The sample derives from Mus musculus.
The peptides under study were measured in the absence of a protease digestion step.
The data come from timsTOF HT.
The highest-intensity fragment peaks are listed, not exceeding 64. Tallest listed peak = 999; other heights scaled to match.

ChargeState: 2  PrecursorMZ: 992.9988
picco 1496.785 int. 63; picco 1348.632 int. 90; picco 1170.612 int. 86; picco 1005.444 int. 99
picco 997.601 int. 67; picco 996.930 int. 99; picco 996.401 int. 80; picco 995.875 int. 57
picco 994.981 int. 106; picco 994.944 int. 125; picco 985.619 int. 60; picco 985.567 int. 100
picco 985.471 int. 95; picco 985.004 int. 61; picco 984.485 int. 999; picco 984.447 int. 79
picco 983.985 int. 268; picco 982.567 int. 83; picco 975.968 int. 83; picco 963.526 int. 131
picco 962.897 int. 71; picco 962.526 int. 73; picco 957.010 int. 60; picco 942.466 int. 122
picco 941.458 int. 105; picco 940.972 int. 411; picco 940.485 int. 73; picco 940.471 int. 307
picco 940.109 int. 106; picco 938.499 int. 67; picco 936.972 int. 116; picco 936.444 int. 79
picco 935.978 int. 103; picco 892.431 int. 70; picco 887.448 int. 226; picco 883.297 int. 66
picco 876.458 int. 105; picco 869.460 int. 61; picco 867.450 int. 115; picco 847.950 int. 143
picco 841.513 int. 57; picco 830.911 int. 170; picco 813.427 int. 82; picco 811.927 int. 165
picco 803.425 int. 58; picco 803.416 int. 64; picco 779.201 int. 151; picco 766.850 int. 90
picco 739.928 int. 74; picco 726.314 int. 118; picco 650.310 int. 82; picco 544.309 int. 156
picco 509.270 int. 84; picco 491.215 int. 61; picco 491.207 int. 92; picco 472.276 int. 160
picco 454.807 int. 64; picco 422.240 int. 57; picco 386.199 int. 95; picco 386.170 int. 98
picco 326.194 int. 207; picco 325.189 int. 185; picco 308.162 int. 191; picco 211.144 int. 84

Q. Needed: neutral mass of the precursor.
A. Neutral mass = 2 × (m/z − 1.00728) = 1983.983 Da.

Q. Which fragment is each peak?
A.
y5	491.207
y9	1005.444
y12	1348.632
y15^2	830.911
y16^2	887.448
y17^2	935.978
b3	325.189
b4	422.240
b5	509.270
b8	867.450
b14^2	811.927
b17^2	940.471
b3-NH3	308.162
b9-H2O	962.526
b9-NH3	963.526
b14-NH3^2	803.416
prec-H2O^2	983.985
prec-NH3^2	984.485
int(PL)	211.144
int(QAGE)	386.170
int(KETI)	472.276
b17^2 iso1	940.972

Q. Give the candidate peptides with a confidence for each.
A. NPLPSKETIEQEKQAGES [very strong, 99%]

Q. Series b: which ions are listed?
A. b3, b4, b5, b8, b14 and b17.